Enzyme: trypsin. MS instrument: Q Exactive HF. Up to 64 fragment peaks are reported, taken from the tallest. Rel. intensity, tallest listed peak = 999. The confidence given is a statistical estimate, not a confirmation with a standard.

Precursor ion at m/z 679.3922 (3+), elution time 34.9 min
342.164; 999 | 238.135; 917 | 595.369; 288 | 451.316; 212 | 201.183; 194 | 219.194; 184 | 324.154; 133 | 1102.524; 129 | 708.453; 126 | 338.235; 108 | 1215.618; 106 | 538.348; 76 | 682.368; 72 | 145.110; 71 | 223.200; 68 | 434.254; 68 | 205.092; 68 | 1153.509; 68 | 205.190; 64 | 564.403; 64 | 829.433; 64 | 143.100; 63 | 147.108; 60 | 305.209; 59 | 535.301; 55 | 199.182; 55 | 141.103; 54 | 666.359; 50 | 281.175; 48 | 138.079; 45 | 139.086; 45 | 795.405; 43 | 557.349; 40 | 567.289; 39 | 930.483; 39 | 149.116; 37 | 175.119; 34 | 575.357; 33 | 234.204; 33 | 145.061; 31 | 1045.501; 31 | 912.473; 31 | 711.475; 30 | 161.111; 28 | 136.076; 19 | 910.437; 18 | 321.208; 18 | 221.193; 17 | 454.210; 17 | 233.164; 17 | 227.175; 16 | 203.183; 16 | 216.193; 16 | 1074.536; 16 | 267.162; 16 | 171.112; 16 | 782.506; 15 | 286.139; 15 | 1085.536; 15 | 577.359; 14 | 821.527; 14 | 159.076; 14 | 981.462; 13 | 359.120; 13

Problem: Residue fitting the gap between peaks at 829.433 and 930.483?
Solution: The distance between the peaks is 101.050, which fits the residue mass of threonine (T), 101.048.

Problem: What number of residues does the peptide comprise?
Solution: Length: 13 residues.

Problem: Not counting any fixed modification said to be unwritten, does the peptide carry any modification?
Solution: Yes, record an iTRAQ 8-plex tag on the N-terminus, deamidation on N6 and an iTRAQ 8-plex tag on K13.

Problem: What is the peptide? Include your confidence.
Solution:
  (itraq8)-ETFFTN(deam)GLILGSK(itraq8) [0.98]

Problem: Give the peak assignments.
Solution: y3 = 595.369, y1 = 451.316, b7 = 1102.524, y4 = 708.453, b8 = 1215.618, y2 = 538.348, b3 = 682.368, b1 = 434.254, b4 = 829.433, whole tag = 305.209, b2 = 535.301, b5 = 930.483, b6 = 1045.501, b5-H2O = 912.473, a7 = 1074.536, internal-N(deam)GL = 286.139, y3-H2O = 577.359